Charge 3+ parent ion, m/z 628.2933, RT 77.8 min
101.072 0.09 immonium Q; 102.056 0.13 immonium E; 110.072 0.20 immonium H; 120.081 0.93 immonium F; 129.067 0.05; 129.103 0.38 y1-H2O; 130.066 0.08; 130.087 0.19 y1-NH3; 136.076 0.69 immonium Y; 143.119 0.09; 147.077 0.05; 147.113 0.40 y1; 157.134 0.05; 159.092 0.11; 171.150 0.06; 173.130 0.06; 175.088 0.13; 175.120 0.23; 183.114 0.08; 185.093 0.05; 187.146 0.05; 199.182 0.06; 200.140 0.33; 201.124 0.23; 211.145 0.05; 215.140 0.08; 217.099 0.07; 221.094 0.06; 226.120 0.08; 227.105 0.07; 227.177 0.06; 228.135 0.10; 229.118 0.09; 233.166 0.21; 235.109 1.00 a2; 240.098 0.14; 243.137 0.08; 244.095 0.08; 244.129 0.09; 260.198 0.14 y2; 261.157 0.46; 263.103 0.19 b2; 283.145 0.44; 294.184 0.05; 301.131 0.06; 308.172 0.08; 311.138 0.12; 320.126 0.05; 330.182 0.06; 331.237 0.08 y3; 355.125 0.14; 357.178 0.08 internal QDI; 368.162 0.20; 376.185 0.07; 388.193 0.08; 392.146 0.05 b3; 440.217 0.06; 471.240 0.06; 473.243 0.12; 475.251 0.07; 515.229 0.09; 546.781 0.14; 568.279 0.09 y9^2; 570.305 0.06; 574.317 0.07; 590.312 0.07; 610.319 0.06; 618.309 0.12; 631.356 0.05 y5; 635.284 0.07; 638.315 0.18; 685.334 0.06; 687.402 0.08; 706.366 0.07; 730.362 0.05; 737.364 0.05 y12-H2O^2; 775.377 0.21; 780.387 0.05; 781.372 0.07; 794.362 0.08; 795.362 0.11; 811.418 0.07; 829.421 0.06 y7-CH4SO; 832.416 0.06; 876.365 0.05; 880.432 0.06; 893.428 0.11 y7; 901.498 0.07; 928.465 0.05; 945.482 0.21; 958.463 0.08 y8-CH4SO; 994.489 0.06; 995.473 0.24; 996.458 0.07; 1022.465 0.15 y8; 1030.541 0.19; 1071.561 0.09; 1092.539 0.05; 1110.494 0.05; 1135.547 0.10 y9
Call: DFEQDILEDM[Oxidation]YHAIK
Probability correct: 0.99
Modified residues: oxidation on M10
Formula: C83H123N19O29S
Precursor mass error: +6.7 ppm
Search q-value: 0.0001
Protein match: Golgi-specific brefeldin A-resistance guanine nucleotide exchange factor 1 (GBF1, Q92538)
Species: Homo sapiens

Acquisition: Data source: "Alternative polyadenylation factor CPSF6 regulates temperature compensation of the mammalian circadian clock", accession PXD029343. Sample source (organism): Homo sapiens. Experimental condition: strain: U-2 OS; material: cells. Proteolysis was carried out with trypsin. Precursors were fragmented using HCD; instrument: Q Exactive HF.